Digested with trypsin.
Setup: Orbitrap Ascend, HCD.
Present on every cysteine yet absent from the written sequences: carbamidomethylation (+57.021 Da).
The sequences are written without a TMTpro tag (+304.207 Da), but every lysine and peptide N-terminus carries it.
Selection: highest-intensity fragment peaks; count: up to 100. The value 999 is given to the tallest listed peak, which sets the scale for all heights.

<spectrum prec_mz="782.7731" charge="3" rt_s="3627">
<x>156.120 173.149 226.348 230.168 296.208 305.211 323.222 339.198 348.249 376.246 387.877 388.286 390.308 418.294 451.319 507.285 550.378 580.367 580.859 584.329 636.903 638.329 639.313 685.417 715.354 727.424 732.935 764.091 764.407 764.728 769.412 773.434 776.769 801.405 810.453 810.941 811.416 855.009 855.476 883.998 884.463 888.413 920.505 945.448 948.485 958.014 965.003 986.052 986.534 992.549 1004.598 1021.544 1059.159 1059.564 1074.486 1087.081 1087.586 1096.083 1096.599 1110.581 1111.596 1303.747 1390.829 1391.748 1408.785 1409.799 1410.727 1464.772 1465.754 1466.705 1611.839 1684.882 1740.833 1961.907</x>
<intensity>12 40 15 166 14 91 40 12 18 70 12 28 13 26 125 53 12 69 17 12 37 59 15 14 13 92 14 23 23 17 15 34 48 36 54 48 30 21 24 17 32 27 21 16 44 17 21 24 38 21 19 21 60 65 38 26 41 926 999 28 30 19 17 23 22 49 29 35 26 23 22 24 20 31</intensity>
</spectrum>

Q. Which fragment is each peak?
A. tag ion at 305.21, a1 at 348.25, b1 at 376.25, y1 at 451.32, b2 at 507.29, y2 at 580.37, y5^2 at 636.90, b3 at 638.33, y3 at 727.42, precursor-H2O^3 at 776.77, b4 at 801.41, b9^2 at 810.45, b5 at 888.41, y10^2 at 920.51, b6 at 945.45, b11^2 at 948.49, b7 at 1074.49

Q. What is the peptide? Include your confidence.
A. AMMYSGELKFEK, highly likely